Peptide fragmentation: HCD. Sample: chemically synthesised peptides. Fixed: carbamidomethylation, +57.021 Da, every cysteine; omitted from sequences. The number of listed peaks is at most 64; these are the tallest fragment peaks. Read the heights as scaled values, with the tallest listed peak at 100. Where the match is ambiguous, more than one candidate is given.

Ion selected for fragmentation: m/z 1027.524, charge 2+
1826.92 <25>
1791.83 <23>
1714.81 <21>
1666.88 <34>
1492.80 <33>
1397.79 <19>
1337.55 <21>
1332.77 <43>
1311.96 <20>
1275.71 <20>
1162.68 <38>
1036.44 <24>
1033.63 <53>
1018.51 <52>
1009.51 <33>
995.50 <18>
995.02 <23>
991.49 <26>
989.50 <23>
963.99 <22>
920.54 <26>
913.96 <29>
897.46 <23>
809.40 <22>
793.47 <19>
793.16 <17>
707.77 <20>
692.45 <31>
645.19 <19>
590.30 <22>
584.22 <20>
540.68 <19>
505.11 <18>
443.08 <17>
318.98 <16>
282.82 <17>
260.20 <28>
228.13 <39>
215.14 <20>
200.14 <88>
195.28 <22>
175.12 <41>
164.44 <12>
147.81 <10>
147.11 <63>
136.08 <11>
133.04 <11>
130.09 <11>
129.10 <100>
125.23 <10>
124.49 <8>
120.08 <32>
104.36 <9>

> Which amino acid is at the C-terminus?
Lysine, symbol K.

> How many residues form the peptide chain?
Peptide length = 17 residues.

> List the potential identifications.
NICSSCGLEILDRYLLK - 99%

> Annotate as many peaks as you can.
y1-H2O = 129.10; y1-NH3 = 130.09; imm C(cam) = 133.04; imm Y = 136.08; y1 = 147.11; a2 = 200.14; b2 = 228.13; y2 = 260.20; y5 = 692.45; y15^2 = 913.96; y7 = 920.54; p-H2O^2 = 1018.51; y8 = 1033.63; y9 = 1162.68; y11 = 1332.77; y12 = 1492.80; y14 = 1666.88; y15 = 1826.92